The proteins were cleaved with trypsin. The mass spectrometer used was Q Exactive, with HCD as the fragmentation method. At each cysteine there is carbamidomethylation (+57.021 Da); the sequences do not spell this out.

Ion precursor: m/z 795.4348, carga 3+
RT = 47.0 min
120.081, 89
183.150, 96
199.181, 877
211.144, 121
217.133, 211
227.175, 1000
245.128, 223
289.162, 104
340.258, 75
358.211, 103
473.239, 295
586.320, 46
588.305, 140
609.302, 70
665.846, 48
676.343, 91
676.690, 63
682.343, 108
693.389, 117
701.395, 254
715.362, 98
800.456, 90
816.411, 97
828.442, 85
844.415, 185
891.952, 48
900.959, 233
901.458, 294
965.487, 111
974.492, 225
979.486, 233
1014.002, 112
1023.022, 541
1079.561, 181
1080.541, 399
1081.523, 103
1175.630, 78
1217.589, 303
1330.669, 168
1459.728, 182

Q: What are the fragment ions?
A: [(227.18, "b2"), (199.18, "a2"), (1023.02, "y17 2+"), (1080.54, "y9"), (1217.59, "y10"), (473.24, "int PFLD"), (901.46, "y15 2+ isotope"), (701.40, "y6"), (900.96, "y15 2+"), (979.49, "y8"), (974.49, "y16 2+"), (245.13, "int PF"), (217.13, "int PF-CO"), (844.42, "y14 2+"), (1459.73, "y12"), (1079.56, "y18 2+"), (1330.67, "y11"), (588.31, "y5"), (211.14, "int LP"), (1014.00, "y17-H2O 2+"), (965.49, "y16-H2O 2+"), (289.16, "y2"), (358.21, "int LPF"), (715.36, "int PFLDIE"), (816.41, "y7"), (183.15, "int LP-CO"), (120.08, "F immonium"), (340.26, "b3"), (609.30, "y10 2+"), (665.85, "y11 2+"), (891.95, "y15-H2O 2+"), (586.32, "int PFLDI")]

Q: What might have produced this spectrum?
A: LILPFLDIELHTYDLGIENR (confidence 99%)